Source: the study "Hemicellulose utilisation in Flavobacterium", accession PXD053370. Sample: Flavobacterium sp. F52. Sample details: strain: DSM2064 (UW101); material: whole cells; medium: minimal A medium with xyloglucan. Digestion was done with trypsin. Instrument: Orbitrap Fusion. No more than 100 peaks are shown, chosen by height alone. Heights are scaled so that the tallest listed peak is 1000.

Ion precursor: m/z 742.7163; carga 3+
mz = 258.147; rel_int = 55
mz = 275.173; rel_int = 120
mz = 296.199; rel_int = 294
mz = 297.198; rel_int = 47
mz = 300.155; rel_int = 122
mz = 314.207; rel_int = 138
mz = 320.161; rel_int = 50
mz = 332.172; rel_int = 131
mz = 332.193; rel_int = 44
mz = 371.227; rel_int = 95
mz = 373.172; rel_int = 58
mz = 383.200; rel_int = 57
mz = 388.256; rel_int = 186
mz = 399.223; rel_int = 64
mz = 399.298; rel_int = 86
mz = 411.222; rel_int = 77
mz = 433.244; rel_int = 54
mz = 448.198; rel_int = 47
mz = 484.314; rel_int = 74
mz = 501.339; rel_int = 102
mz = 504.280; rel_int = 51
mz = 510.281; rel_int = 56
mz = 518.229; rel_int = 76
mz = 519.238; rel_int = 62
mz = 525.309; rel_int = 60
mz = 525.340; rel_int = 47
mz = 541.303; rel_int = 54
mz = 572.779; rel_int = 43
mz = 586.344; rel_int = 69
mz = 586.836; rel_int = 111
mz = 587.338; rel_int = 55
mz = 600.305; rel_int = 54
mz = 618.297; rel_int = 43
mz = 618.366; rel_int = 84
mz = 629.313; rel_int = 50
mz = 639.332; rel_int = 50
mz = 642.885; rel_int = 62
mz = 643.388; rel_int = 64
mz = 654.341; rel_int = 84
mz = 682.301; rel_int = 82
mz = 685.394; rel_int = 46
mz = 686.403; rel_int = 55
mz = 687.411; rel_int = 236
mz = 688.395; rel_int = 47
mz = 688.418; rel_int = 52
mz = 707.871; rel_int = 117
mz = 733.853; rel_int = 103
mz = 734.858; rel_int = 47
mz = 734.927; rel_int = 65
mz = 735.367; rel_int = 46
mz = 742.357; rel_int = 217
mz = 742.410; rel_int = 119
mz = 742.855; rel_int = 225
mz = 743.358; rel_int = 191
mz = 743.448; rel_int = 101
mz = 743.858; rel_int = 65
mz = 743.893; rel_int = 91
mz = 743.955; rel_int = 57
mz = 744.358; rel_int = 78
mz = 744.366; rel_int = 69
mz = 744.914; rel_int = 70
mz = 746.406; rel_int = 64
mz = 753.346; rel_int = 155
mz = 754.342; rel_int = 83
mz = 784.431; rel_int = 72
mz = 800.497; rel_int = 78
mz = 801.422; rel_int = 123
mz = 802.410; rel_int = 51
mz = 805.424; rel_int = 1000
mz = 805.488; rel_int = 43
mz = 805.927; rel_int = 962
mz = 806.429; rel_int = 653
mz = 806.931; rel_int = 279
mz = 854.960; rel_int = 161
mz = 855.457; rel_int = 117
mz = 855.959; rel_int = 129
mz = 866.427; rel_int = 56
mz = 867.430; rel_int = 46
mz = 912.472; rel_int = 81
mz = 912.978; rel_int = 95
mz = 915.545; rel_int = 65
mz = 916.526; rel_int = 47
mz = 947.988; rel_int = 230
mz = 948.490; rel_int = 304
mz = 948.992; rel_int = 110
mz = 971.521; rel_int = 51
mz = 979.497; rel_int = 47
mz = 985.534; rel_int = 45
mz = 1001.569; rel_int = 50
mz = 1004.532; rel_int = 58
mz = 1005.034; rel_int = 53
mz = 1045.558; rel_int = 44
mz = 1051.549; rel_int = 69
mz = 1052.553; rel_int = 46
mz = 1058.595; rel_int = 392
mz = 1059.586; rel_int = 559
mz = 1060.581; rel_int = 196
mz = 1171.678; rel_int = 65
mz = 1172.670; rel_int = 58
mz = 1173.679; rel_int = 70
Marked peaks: 296.199: int(VPV) | 300.155: int(IAD) | 399.223: int(IADV) | 411.222: int(DVPV) | 518.229: b5 | 525.309: y4 | 639.332: int(PVVDID) | 654.341: y5 | 801.422: y6 | 805.424: y14(2+) | 805.927: y14(2+)+i | 806.429: y14(2+)+2i | 806.931: y14(2+)+3i | 854.960: y15(2+) | 855.457: y15(2+)+i | 855.959: y15(2+)+2i | 912.472: b9 | 947.988: y17(2+) | 948.490: y17(2+)+i | 948.992: y17(2+)+2i | 971.521: y8 | 1004.532: y18(2+) | 1005.034: y18(2+)+i
Likeliest peptide: SMIADVPVVDIDAVFESYKK (0.90)
Modified residues: none
Mass error: -0.9 ppm
Matched intensity: 43%
Cleavages seen: 9 of 19
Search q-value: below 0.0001
Neutral mass: 2225.127 Da
Order not shown by the fragments: S1-M2, A4-D5, P7-V9, D10-D12, A13-V14, S17-K20
Further peaks fit a co-eluting peptide: ISLIGSNLWIIQK [z=2] - 275.173: y2 | 314.207: b3 | 388.256: y3 | 484.314: b5 | 501.339: y4 | 800.497: y6 | 1058.595: y9 | 1171.678: y10